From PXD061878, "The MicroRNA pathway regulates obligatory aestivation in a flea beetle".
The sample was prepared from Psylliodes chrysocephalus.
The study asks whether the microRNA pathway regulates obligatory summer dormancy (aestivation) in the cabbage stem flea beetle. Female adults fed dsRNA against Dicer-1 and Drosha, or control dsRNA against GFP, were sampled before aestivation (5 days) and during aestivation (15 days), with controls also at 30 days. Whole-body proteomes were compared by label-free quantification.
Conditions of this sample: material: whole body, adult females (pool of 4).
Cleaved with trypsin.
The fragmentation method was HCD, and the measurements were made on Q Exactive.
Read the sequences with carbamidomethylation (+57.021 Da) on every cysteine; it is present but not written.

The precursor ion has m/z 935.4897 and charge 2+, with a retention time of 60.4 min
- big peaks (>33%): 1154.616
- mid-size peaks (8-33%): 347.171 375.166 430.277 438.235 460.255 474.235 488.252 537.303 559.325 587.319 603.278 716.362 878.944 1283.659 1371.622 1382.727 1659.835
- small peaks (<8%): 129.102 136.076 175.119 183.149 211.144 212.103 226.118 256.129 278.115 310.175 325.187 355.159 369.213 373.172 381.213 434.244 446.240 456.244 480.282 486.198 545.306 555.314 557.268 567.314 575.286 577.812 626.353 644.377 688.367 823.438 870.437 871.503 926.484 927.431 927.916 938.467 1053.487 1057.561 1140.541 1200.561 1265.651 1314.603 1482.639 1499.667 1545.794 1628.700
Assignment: LPGGYVEPGENIVDAAIR (0.99)
Modifications: none
Chemical formula: C83H132N22O27
Calculated monoisotopic mass: 1868.9632 Da
Precursor error: +0.9 ppm
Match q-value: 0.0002
Protein's organism: Psylliodes chrysocephalus
Measured neutral mass: 1868.965 Da
Assigned peaks:
- imm. Y, 136.076
- y1, 175.119
- a2, 183.149
- b2, 211.144
- int(PGG), 212.103
- int(GGY), 278.115
- b4, 325.187
- int(PGGY), 375.166
- y4, 430.277
- int(ENIV), 456.244
- a5, 460.255
- int(PGGYV), 474.235
- b5, 488.252
- y5, 545.306
- a6, 559.325
- y11++, 577.812
- b6, 587.319
- int(PGGYVE), 603.278
- y6, 644.377
- a7, 688.367
- b7, 716.362
- b9, 870.437
- y8, 871.503
- y17++, 878.944
- p-H2O++, 926.484
- y10, 1057.561
- y11, 1154.616
- y12-H2O, 1265.651
- y12, 1283.659
- y13, 1382.727
- y14, 1545.794
- y16, 1659.835